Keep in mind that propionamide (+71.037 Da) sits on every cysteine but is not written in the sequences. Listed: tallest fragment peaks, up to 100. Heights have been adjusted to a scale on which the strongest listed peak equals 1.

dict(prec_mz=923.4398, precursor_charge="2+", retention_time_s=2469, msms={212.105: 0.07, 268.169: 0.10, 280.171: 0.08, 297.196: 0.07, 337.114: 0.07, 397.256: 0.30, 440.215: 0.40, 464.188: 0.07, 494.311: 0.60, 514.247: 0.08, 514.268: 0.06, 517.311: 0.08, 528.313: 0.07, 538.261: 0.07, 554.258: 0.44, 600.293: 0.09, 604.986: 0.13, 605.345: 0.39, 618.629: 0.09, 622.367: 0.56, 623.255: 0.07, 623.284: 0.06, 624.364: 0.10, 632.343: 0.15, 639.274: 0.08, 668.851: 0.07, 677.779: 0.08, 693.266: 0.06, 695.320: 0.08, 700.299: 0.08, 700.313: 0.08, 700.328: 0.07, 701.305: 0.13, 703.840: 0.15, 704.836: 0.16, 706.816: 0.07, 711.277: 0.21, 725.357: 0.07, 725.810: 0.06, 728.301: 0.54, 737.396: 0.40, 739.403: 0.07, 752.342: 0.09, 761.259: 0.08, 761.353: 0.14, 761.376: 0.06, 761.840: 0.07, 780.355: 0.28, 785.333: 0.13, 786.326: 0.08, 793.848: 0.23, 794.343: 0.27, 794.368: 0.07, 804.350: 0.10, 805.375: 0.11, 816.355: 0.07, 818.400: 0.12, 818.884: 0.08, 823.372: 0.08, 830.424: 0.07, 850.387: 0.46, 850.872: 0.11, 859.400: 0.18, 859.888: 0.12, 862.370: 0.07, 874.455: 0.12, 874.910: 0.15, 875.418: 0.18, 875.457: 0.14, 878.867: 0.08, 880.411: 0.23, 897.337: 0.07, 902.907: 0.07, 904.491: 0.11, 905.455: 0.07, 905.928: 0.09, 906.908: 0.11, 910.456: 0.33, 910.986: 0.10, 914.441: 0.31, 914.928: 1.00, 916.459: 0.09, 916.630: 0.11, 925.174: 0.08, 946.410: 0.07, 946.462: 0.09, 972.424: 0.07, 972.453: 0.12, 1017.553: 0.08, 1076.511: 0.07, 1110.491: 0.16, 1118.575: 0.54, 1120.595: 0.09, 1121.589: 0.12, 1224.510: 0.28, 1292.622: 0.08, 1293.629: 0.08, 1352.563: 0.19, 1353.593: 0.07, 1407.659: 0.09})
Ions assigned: 914.928 prec-NH3++; 494.311 y4+; 622.367 y5+; 1118.575 y9+; 728.301 b6+; 850.387 b14++; 554.258 b5+; 737.396 y6+; 440.215 b4+; 605.345 y5-NH3+; 914.441 prec-H2O++; 397.256 y3+; 1224.510 b10+; 794.343 b13++ isotope; 793.848 b13++; 711.277 b6-NH3+; 1352.563 b11+; 875.418 y14++ isotope; 703.840 y11++; 874.910 y14++; 761.353 y12++; 785.333 b13-NH3++; 874.455 y7+; 752.342 y12-H2O++; 1292.622 y10+; 1293.629 y10+ isotope; 695.320 y11-NH3++; 700.313 a6+; 212.105 b2+; 972.424 b8+; 297.196 a3+
Top hit: PNLDNCPFHDQPHLK
Confidence: very strong
Next best: nothing close
Modifications: only the fixed ones
Theoretical neutral mass: 1844.8628 Da
Precursor mass error: +1.2 ppm
Share of listed intensity explained: 56%
Bond coverage: 13 of 14
Protein match: Cystatin-C (CST3, P01034)
Taxon: Homo sapiens
Peptide ends: one end was not made by the enzyme

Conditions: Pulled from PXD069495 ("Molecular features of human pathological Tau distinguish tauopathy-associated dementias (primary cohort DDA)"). Species sampled: Homo sapiens. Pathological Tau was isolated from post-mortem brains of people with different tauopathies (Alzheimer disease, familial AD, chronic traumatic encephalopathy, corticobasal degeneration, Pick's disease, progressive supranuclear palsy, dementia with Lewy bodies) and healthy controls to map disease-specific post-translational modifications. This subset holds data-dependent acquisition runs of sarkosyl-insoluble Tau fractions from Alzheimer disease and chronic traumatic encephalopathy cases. The digest was prepared with trypsin. Instrument = timsTOF Pro.